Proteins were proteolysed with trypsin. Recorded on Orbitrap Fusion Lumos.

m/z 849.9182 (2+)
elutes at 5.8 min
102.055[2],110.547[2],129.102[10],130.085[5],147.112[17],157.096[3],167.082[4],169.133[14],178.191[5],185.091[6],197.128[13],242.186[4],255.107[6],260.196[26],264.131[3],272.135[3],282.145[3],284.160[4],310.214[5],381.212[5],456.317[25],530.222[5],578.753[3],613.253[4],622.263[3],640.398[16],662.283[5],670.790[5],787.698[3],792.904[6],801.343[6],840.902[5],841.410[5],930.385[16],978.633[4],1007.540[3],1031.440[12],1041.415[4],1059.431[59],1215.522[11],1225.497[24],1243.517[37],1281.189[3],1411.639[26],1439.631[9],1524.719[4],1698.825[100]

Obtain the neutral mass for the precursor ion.
Multiplying (m/z − 1.00728) by 2 gives a neutral mass of 1697.822 Da.

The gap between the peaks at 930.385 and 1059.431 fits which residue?
A residue mass of 129.043, that of glutamate (E), matches the observed gap of 129.046.

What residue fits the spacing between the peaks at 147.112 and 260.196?
Measured gap 113.084 versus residue mass 113.084: a match to leucine or isoleucine (L/I).

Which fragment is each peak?
y1 +K = 147.112, y2 +L = 260.196, y4 +PV = 456.317, y6 +PS = 640.398, b2 +DR = 272.135, b7 = 801.343, b8 +E = 930.385, b9 +E = 1059.431, b9^2 = 530.222, b10^2 +P = 578.753, b11 +S = 1243.517, b11^2 = 622.263, b12^2 +P = 670.790, b13 +V = 1439.631, y1-H2O = 129.102, y1-NH3 = 130.085, y2-H2O = 242.186, b2-NH3 = 255.107, b9-H2O = 1041.415, b11-H2O = 1225.497, b11-H2O^2 = 613.253, b12-NH3^2 = 662.283, a9 = 1031.440, a11 = 1215.522, a13 = 1411.639, parent-H2O^2 = 840.902, parent-NH3^2 = 841.410, parent = 1698.825, internal PS-CO = 157.096, internal PS-H2O = 167.082, internal PV-CO = 169.133, internal PS = 185.091, internal PV = 197.128, internal PSP-H2O = 264.131, internal PSP = 282.145, internal SPV = 284.160, internal PVL = 310.214, internal PSPV = 381.212, imm(E) = 102.055

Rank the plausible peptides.
DRQQGSEEEPSPVLK (99%)